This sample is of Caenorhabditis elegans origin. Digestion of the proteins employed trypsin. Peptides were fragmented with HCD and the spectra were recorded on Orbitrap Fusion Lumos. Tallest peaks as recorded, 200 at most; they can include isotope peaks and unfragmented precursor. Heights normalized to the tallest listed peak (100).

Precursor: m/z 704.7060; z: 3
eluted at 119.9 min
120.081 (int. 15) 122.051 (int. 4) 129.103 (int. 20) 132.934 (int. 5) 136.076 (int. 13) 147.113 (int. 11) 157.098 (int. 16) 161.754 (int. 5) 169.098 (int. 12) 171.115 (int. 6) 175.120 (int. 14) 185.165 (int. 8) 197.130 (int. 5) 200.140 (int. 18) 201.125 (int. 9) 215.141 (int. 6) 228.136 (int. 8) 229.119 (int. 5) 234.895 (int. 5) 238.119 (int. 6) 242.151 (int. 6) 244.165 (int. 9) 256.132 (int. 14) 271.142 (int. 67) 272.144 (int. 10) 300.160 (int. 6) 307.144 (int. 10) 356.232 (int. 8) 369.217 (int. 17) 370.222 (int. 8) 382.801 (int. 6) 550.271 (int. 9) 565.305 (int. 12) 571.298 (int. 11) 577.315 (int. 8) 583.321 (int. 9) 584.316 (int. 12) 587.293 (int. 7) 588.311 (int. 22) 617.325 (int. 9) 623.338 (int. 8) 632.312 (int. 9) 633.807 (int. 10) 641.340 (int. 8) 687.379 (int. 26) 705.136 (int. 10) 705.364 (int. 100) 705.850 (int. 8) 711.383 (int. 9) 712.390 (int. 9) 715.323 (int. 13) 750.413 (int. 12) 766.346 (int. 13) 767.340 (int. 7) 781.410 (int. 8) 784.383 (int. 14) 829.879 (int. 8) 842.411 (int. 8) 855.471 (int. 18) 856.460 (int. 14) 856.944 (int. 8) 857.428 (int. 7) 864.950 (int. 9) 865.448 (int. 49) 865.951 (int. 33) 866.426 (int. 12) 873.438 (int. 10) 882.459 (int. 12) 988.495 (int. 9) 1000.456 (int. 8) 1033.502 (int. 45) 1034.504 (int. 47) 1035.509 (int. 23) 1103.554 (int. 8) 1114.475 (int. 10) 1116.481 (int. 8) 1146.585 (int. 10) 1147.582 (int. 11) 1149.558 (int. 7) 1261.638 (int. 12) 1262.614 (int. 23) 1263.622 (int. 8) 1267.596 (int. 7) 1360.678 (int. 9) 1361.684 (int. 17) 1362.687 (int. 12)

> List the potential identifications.
- GVNLPGTIVDLPAVSEKDC(cam)K (confident)

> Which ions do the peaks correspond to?
147.113 = y1, 307.144 = y2, 550.271 = y4, 766.346 = y6, 1033.502 = y9, 1146.585 = y10, 1360.678 = y12, 864.950 = y16++, 157.098 = b2, 271.142 = b3, 129.103 = a2, 238.119 = internal-PGT-H2O, 256.132 = internal-PGT, 369.217 = internal-LPGT, 272.144 = b3 isotope, 370.222 = internal-LPGT isotope, 1034.504 = y9 isotope, 1035.509 = y9 2nd isotope, 1147.582 = y10 isotope

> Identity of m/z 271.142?
At m/z 271.142: b3, corresponding to the first 3 residues (GVN), charge 1+.

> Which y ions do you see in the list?
y1, y2, y4, y6, y9, y10, y12 and y16.

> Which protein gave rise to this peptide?
Pyruvate kinase (pyk-1, B7WNA0), residues 590 to 609.

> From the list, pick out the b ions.
b2 and b3.